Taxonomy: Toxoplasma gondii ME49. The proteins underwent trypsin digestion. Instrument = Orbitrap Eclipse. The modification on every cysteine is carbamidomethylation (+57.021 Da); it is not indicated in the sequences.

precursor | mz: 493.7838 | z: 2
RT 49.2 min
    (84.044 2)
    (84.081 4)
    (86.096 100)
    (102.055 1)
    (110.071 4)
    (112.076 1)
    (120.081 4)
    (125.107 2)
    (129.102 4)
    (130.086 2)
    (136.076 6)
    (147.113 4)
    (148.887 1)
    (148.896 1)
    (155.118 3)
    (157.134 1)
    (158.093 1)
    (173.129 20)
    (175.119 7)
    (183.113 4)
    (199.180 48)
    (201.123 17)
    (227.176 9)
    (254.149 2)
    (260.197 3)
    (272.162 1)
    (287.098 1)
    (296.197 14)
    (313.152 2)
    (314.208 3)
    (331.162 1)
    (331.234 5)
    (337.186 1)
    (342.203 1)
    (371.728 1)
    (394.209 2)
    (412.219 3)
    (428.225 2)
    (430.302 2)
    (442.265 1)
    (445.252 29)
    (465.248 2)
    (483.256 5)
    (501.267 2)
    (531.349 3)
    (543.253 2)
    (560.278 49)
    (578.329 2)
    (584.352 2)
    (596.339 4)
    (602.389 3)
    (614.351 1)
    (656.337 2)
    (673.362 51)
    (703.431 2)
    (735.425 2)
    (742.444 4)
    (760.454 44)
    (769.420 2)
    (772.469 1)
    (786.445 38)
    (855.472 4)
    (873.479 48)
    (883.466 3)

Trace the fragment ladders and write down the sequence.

The uncharged mass of the precursor at m/z 493.7838 (2+) is 985.553 Da.

y ions, from the C-terminus, starting at water plus a proton (19.018):
y1 175.119: +156.101 = R
y? 445.252: +270.133 = a mass that would fit N + R
y? 560.278: +115.026 = D
y? 673.362: +113.084 = L/I
y? 786.445: +113.083 = L/I
y? 873.479: +87.034 = S
The gap from the last y ion to the whole peptide (MH+) is 113.08, which corresponds to L/I

b series from the N-terminal end, starting value H+ (1.007):
b2 201.123: +200.116 = a mass that would fit L/I + S, or T + V
b3 314.208: +113.085 = L/I

So far the sequence reads LSLLD[270.133]R, with masses in place of the unread parts. Each L may be isoleucine.

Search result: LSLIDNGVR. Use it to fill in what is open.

270.133 = NGV (calculated 270.133)
The peptide's calculated mass is 985.556 Da.

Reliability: 99%
Peak identities:
m/z 86.096: immonium L/I
m/z 158.093: y(1)-NH3
m/z 173.129: a(2)
m/z 175.119: y(1)
m/z 183.113: b(2)-H2O
m/z 199.180: internal LI-CO
m/z 201.123: b(2)
m/z 227.176: internal LI
m/z 287.098: internal DNG
m/z 296.197: b(3)-H2O
m/z 314.208: b(3)
m/z 337.186: y(6)^2+
m/z 342.203: internal LID
m/z 428.225: y(4)-NH3
m/z 445.252: y(4)
m/z 543.253: y(5)-NH3
m/z 560.278: y(5)
m/z 656.337: y(6)-NH3
m/z 673.362: y(6)
m/z 769.420: y(7)-NH3
m/z 786.445: y(7)
m/z 855.472: y(8)-H2O
m/z 873.479: y(8)